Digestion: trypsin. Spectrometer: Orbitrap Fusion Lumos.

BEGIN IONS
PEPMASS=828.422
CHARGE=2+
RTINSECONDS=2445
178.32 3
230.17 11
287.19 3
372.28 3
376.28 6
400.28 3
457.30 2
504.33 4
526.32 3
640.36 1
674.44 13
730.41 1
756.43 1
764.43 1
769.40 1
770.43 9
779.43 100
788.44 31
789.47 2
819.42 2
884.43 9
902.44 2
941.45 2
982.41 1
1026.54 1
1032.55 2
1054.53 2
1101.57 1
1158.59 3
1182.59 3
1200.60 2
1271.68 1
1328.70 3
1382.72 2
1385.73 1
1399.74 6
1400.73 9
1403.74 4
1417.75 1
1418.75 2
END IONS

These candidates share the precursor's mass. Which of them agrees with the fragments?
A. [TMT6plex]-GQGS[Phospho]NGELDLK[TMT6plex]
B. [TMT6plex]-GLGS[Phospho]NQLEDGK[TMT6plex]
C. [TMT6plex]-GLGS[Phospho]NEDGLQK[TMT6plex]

C, namely [TMT6plex]-GLGS[Phospho]NEDGLQK[TMT6plex].

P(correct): 99%
Matched peaks: 230.17 = intact tag, 287.19 = b1+, 372.28 = a2+, 376.28 = y1+, 400.28 = b2+, 457.30 = b3+, 504.33 = y2+, 526.32 = b4-H3PO4+, 640.36 = b5-H3PO4+, 674.44 = y4+, 769.40 = b6-H3PO4+, 779.43 = p-H3PO4++, 789.47 = y5+, 819.42 = p-H2O++, 884.43 = b7-H3PO4+, 941.45 = b8-H3PO4+, 982.41 = b7+, 1032.55 = y7+, 1054.53 = b9-H3PO4+, 1101.57 = y8-H3PO4+, 1158.59 = y9-H3PO4+, 1182.59 = b10-H3PO4+, 1271.68 = y10-H3PO4+